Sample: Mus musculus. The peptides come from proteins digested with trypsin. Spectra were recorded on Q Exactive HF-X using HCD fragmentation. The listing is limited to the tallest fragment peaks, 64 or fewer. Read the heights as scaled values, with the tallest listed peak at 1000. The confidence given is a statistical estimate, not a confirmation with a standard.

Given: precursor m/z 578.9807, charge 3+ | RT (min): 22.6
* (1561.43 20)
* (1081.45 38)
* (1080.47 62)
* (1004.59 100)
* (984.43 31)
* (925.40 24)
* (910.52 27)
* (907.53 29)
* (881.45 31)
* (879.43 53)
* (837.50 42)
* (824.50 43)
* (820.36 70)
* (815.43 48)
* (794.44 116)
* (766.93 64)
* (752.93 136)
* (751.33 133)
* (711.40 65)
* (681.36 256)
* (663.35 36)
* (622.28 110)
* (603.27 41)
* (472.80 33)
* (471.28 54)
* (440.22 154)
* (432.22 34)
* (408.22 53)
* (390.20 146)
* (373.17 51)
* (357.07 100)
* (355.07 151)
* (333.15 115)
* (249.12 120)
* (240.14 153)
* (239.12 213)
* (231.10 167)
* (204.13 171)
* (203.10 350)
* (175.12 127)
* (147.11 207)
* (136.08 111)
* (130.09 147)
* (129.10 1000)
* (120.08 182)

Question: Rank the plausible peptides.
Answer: TEDKEKPLIYKGEGK, probability 99%

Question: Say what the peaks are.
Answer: y1-H2O = 129.10, y1-NH3 = 130.09, imm(Y) = 136.08, y1 = 147.11, a2 = 203.10, y2 = 204.13, b2 = 231.10, y4-NH3 = 373.17, y4 = 390.20, b5 = 603.27, y6-H2O = 663.35, y6 = 681.36, y13++ = 752.93, y7 = 794.44, y8 = 907.53, y9 = 1004.59

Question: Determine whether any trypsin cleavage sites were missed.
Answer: 2 altogether: after K4 and K11.